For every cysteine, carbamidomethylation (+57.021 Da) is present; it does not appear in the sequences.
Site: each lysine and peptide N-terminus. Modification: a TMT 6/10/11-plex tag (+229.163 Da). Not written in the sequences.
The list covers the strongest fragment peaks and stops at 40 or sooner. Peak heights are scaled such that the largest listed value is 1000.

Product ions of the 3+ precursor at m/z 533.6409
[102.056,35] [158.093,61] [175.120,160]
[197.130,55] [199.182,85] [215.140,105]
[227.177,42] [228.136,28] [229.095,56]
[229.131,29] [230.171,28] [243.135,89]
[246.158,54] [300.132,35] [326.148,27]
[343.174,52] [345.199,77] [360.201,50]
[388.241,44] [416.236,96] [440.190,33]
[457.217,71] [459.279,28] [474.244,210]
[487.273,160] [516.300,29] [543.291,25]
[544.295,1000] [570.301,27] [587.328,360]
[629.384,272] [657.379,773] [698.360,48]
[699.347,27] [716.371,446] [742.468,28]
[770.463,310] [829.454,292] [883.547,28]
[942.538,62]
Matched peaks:
y1 +R 175.120
y2 +A 246.158
y3 +N 360.201
y4 +N 474.244
y5 +I 587.328
y6 +E 716.371
y7 +L 829.454
y8 +L 942.538
b1 +D 345.199
b2 +A 416.236
b3 +A 487.273
b4 +G 544.295
b5 +I 657.379
b6 +L 770.463
b7 +L 883.547
y1-NH3 158.093
y2-NH3 229.131
y3-NH3 343.174
y4-NH3 457.217
y5-NH3 570.301
y6-H2O 698.360
y6-NH3 699.347
a2 388.241
a3 459.279
a4 516.300
a5 629.384
a6 742.468
internal IL-CO 199.182
internal LE-CO 215.140
internal IL 227.177
internal IN 228.136
internal NN 229.095
internal LE 243.135
internal NNA 300.132
imm. E 102.056
tag ion 230.171
Putative IDs:
1. DAAGILLEINNAR (secure)
Theoretical neutral mass: 1597.8991 Da; Error: +1.1 ppm; Matched intensity: 97%; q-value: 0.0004; Neutral mass: 1597.901 Da; Order not fixed by the main ion series: none

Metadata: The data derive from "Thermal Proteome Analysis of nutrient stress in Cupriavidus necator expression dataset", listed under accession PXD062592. The sample originates from Cupriavidus necator H16. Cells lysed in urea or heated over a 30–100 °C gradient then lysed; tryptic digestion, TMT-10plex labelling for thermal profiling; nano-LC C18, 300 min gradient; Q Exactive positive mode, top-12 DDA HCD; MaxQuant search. The enzyme used for digestion was trypsin. Recorded on Q Exactive. The peak lists were processed by MaxQuant, which moves fragments of known charge to their 1+ m/z.